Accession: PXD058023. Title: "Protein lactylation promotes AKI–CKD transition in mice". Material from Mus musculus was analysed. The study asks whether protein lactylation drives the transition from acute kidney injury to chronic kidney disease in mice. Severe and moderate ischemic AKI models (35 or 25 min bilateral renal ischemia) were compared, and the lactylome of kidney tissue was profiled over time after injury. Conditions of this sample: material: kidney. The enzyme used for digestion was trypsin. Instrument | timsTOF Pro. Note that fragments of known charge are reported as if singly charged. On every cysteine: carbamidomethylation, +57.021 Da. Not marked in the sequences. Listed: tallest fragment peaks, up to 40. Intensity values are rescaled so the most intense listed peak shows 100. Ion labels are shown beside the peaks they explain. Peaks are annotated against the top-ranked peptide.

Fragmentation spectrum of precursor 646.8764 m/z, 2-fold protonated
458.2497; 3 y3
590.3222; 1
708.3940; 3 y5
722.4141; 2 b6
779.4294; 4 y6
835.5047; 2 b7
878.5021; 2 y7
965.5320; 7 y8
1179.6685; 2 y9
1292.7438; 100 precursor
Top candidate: LK[+86.0368]SVAHLPWR
Assignment confidence: probable, 90%
Other possibilities: nothing close
Mods: hydroxyisobutyrylation on K2 | Molecular formula: C61H97N17O14 | Monoisotopic mass: 1291.7401 Da | Matched intensity: 99% | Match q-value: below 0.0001 | Taxon: Mus musculus | Order taken from the database: P8-R10